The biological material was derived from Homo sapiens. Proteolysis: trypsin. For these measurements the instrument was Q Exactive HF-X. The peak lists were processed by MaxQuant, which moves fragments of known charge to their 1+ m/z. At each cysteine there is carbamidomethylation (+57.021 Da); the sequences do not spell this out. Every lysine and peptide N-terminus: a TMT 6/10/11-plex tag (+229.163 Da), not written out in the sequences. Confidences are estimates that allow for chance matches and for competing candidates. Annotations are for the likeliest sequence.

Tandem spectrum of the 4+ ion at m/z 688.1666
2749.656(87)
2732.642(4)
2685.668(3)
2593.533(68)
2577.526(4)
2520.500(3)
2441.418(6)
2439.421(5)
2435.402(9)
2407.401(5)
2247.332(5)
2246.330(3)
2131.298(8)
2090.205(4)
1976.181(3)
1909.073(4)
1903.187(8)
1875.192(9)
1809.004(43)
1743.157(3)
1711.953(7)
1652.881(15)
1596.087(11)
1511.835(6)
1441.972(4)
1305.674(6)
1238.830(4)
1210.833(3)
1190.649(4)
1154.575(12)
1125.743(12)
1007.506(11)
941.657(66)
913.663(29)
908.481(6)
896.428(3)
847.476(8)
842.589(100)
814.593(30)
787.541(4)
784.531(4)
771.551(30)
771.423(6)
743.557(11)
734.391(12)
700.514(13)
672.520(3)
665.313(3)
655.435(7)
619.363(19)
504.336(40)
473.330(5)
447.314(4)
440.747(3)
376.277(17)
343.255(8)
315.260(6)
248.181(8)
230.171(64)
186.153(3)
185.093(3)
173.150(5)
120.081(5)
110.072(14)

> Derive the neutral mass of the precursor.
With 1.00728 as the proton mass, (m/z − 1.00728) × 4 = 2748.637 Da.

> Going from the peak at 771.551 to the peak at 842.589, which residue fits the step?
Gap: 71.038 | Match: alanine (A) | Residue mass: 71.037

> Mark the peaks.
120.08 = imm F, 185.09 = int PS, 230.17 = intact tag, 315.26 = a1, 343.26 = b1, 376.28 = y1, 447.31 = y2, 504.34 = y3, 619.36 = y4, 655.44 = int PSIK, 672.52 = a2, 700.51 = b2, 734.39 = y5, 743.56 = a3, 771.55 = b3, 814.59 = a4, 842.59 = b4, 847.48 = y6, 913.66 = a5, 941.66 = b5, 1007.51 = y7, 1125.74 = b7, 1154.58 = y8, 1210.83 = a8, 1238.83 = b8, 1511.84 = y9, 1596.09 = b9, 1711.95 = y11, 1743.16 = b10, 1809.00 = y12, 1875.19 = a11, 1903.19 = b11, 2131.30 = b13, 2246.33 = b14, 2247.33 = b14 iso1, 2407.40 = y16, 2749.66 = parent

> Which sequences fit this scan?
IKAAVPSIKFCLDN[Deamidated]GAK
Conf.: 0.99
Also possible: none in contention

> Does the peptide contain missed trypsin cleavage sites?
2, C-terminal to K2 and K9.

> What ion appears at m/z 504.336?
It is y3 at m/z 504.336: the last 3 residues (GAK), charge 1+.

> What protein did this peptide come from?
Phosphoglycerate kinase 1 (PGK1, P00558), residues 40 to 56.

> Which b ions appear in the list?
b1, b2, b3, b4, b5, b7, b8, b9, b10, b11, b13 and b14.